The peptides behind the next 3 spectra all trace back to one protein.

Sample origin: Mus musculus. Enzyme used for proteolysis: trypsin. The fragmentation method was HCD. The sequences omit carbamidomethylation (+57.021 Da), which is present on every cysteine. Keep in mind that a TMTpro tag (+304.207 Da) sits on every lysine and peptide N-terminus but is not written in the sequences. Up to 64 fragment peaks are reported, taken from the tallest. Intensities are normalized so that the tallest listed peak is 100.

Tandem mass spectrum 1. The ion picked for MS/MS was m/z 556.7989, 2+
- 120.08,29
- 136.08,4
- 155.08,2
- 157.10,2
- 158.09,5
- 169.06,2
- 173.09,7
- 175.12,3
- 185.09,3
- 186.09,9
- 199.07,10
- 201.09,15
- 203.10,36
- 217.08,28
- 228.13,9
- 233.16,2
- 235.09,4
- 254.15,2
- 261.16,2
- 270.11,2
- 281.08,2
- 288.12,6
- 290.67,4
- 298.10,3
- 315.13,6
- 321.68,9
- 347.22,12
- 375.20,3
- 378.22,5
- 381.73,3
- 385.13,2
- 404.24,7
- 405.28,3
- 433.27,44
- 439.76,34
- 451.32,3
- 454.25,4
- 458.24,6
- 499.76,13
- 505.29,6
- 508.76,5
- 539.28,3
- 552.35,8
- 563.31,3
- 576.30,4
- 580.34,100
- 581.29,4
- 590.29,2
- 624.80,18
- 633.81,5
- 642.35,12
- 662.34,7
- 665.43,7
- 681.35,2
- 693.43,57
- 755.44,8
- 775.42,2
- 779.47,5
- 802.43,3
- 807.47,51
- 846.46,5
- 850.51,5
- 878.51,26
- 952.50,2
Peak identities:
* 235.09 = y2 +ES
* 433.27 = b1 +Q
* 580.34 = b2 +F
* 693.43 = b3 +L
* 807.47 = b4 +N
* 878.51 = b5 +A
* 217.08 = y2-H2O
* 288.12 = y3-H2O
* 563.31 = b2-NH3
* 405.28 = a1
* 552.35 = a2
* 665.43 = a3
* 779.47 = a4
* 850.51 = a5
* 158.09 = int. NA-CO
* 173.09 = int. AE-CO
* 186.09 = int. NA
* 201.09 = int. AE
* 228.13 = int. LN
* 233.16 = int. FL-CO
* 261.16 = int. FL
* 315.13 = int. NAE
* 375.20 = int. FLN
* 120.08 = F immonium
Likeliest peptide: QFLNAES (fairly high, 95%)

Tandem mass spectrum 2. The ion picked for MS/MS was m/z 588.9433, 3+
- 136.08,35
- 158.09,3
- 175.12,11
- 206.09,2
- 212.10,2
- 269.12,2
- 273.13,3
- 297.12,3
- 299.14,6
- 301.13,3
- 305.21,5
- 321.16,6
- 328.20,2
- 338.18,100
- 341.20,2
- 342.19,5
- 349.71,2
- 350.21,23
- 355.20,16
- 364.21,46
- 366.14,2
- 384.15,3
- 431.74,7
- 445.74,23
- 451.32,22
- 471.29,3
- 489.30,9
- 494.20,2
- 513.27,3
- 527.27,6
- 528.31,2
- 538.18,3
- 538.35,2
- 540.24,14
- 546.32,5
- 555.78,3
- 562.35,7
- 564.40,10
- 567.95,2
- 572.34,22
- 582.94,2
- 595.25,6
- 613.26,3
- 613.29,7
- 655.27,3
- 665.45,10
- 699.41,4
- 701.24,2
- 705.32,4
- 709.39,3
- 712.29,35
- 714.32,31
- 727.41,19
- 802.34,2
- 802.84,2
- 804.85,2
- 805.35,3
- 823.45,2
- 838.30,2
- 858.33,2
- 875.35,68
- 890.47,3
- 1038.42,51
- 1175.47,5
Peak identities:
* 175.12 = y1 +R
* 338.18 = y2 +Y
* 540.24 = y4 +SD
* 655.27 = y5 +D
* 712.29 = y6 +G
* 875.35 = y7 +Y
* 1038.42 = y8 +Y
* 1175.47 = y9 +H
* 489.30 = b2 +PS
* 727.41 = b4 +TH
* 364.21 = b4²⁺
* 890.47 = b5 +Y
* 445.74 = b5²⁺
* 527.27 = b6²⁺ +Y
* 555.78 = b7²⁺ +G
* 613.29 = b8²⁺ +D
* 714.32 = b10²⁺ +SD
* 158.09 = y1-NH3
* 321.16 = y2-NH3
* 858.33 = y7-NH3
* 471.29 = b2-H2O
* 572.34 = b3-H2O
* 709.39 = b4-H2O
* 355.20 = b4-H2O²⁺
* 705.32 = b10-H2O²⁺
* 562.35 = a3
* 699.41 = a4
* 582.94 = parent-H2O³⁺
* 273.13 = int. HY-CO
* 301.13 = int. HY
* 136.08 = Y immonium
* 305.21 = tag ion
Likeliest peptide: PSTHYYGDSDYR (high, 99%)

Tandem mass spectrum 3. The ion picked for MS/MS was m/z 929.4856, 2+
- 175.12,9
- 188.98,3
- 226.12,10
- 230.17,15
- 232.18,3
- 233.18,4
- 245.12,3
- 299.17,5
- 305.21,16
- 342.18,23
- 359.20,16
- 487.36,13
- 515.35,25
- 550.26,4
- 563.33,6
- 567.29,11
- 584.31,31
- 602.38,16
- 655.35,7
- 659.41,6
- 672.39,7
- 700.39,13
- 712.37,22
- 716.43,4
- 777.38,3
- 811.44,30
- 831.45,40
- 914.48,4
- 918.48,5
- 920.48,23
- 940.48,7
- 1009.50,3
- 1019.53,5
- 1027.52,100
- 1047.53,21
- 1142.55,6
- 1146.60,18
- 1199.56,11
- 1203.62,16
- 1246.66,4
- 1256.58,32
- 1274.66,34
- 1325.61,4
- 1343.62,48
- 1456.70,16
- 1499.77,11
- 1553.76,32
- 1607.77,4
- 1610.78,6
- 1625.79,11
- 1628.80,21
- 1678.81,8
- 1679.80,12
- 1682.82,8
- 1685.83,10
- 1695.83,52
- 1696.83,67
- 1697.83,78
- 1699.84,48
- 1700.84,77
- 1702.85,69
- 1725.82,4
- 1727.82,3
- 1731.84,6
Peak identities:
* 175.12 = y1 +R
* 359.20 = y3 +PS
* 584.31 = y5 +PQ
* 655.35 = y6 +A
* 712.37 = y7 +G
* 811.44 = y8 +V
* 940.48 = y9 +E
* 1027.52 = y10 +S
* 1142.55 = y11 +D
* 1199.56 = y12 +G
* 1256.58 = y13 +G
* 1343.62 = y14 +S
* 1456.70 = y15 +L
* 515.35 = b2 +PL
* 602.38 = b3 +S
* 659.41 = b4 +G
* 716.43 = b5 +G
* 831.45 = b6 +D
* 918.48 = b7 +S
* 1047.53 = b8 +E
* 1146.60 = b9 +V
* 1203.62 = b10 +G
* 1274.66 = b11 +A
* 1499.77 = b13 +PQ
* 245.12 = y2-NH3
* 342.18 = y3-NH3
* 567.29 = y5-NH3
* 1009.50 = y10-H2O
* 1325.61 = y14-H2O
* 487.36 = a2
* 1019.53 = a8
* 1246.66 = a11
* 920.48 = parent-H2O²⁺
* 226.12 = int. PQ
* 305.21 = tag ion
Likeliest peptide: PLSGGDSEVGAPQPSR (high, 99%)

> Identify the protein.
Protein bassoon (Bsn, O88737).